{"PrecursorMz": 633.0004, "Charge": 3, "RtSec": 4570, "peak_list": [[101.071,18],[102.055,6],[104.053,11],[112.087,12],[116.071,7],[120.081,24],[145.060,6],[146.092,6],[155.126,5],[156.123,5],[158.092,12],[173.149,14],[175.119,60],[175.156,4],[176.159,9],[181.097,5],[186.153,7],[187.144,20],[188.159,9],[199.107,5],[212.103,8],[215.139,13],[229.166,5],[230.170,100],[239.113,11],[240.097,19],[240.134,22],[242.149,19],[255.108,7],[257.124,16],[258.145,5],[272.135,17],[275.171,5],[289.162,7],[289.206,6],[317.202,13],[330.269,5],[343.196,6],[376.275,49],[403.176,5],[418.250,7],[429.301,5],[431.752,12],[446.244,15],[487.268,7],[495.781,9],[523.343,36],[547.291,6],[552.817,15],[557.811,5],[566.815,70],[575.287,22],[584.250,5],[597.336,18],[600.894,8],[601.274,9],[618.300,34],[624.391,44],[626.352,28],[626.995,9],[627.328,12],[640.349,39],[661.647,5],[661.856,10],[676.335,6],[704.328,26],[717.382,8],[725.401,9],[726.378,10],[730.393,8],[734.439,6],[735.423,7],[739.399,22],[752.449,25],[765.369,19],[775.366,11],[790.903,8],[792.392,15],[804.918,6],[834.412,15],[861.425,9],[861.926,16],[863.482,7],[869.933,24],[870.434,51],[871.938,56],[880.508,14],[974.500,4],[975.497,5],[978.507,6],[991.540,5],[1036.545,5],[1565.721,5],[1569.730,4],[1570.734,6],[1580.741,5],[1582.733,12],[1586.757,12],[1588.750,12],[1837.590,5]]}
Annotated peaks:
| m/z | ion |
|---|---|
| 175.12 | y1 +R |
| 289.16 | y2 +N |
| 618.30 | y5 +PTM |
| 765.37 | y6 +F |
| 597.34 | y8++ +AK[TMT6plex] |
| 661.86 | y9++ +E |
| 726.38 | y10++ +E |
| 790.90 | y11++ +E |
| 317.20 | b1 +[TMT6plex]-S |
| 446.24 | b2 +E |
| 575.29 | b3 +E |
| 704.33 | b4 +E |
| 775.37 | b5 +A |
| 566.82 | b6++ +K[TMT6plex] |
| 640.35 | b7++ +F |
| 739.40 | b9++ +PT |
| 804.92 | b10++ +M |
| 158.09 | y1-NH3 |
| 272.14 | y2-NH3 |
| 403.18 | y3-NH3 |
| 601.27 | y5-NH3 |
| 552.82 | y7-H2O++ |
| 557.81 | b6-H2O++ |
| 730.39 | b9-H2O++ |
| 289.21 | a1 |
| 418.25 | a2 |
| 547.29 | a3 |
| 676.34 | a4 |
| 627.00 | p-H2O+++ |
| 627.33 | p-NH3+++ |
| 102.06 | imm E |
| 104.05 | imm M |
| 112.09 | imm R-NH3 |
| 120.08 | imm F |
| 230.17 | tag ion |
Top candidate: [TMT6plex]-SEEEAK[TMT6plex]FPTMNR (near certain, 99%)
Modified residues: a TMT 6/10/11-plex tag on the N-terminus and a TMT 6/10/11-plex tag on K6 | Matched intensity: 45% | Species: Mus musculus

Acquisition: The sample originates from Mus musculus. Recorded for this sample: material: primary lung fibroblasts; tmt channels: control, hypoosmotic, hyperosmotic, low temperature, high temperature (duplicates) mixed in one run. The proteins underwent trypsin digestion. Acquired on Q Exactive with HCD.